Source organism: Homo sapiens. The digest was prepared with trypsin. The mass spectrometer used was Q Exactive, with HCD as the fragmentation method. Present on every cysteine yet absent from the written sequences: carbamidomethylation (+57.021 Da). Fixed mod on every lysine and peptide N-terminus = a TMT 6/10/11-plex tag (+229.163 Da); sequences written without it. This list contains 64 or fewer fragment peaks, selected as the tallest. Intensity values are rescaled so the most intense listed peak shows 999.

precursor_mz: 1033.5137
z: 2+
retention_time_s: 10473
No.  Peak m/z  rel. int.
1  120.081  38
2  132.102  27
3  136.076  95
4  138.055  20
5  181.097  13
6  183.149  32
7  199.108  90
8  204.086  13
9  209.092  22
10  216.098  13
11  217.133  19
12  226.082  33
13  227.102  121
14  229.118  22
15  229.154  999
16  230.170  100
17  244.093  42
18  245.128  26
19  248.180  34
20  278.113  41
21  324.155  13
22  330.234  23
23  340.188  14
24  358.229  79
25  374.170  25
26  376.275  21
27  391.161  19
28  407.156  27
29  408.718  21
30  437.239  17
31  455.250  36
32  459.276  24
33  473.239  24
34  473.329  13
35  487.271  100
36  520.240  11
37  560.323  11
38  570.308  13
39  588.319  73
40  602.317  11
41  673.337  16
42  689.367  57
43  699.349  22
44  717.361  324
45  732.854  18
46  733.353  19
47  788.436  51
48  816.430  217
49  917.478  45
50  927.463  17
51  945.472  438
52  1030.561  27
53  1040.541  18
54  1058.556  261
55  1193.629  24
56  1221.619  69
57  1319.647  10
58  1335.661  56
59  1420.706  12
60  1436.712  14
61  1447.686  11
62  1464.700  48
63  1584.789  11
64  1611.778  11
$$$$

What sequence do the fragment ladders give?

Precursor (2+) at m/z 1033.5137: neutral mass 2065.013 Da.

y fragments, read from the C-terminus, starting with one water and one proton (19.018):
y1 132.102: +113.084 = L/I
y2 229.154: +97.052 = P
y4 455.250: +226.096 = a gap that could be E + P
y5 602.317: +147.067 = F
Difference between MH+ and the last y ion: 1463.70 = a gap of unknown composition

b series, N-terminal end first, starting from the mass of a proton (1.007):
b1 358.229: +357.222 = Q with the terminal +229.16
b2 487.271: +129.042 = E
b3 588.319: +101.048 = T
b4 717.361: +129.042 = E
b5 816.430: +99.069 = V
b6 945.472: +129.042 = E
b7 1058.556: +113.084 = L/I
b8 1221.619: +163.063 = Y
b9 1335.661: +114.042 = N
b10 1464.700: +129.039 = E
b11 1611.778: +147.078 = F

From these steps alone: QETEVELYNEF(226.096 Da)PL. Leu and Ile weigh the same, so both are written L.

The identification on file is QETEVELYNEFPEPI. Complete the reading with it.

Gap 226.096 -> PE (226.095)
Whole peptide: calculated 2065.009 Da, measured 2065.013.

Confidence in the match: very strong, 99%
Peaks accounted for: 229.15 y2 | 945.47 b6 | 717.36 b4 | 1058.56 b7 | 816.43 b5 | 227.10 int PE | 230.17 cleaved tag | 487.27 b2 | 136.08 imm Y | 199.11 int PE-CO | 358.23 b1 | 588.32 b3 | 1221.62 b8 | 689.37 a4 | 1335.66 b9 | 788.44 a5 | 1464.70 b10 | 917.48 a6 | 244.09 int NE | 278.11 int YN | 120.08 imm F | 455.25 y4 | 226.08 int NE-H2O | 407.16 int YNE | 1030.56 a7 | 132.10 y1 | 245.13 int FP | 374.17 int EFP | 459.28 a2 | 1193.63 a8 | 330.23 a1 | 229.12 int EV | 699.35 b4-H2O | 209.09 int PE-H2O | 391.16 int NEF | 217.13 int FP-CO | 1040.54 b7-H2O | 927.46 b6-H2O | 437.24 y4-H2O | 340.19 y3-H2O | 1436.71 a10 | 324.16 int PEP | 570.31 b3-H2O | 216.10 int NE-CO | 560.32 a3 | 1447.69 b10-NH3 | 602.32 y5 | 1611.78 b11 | 520.24 int ELYN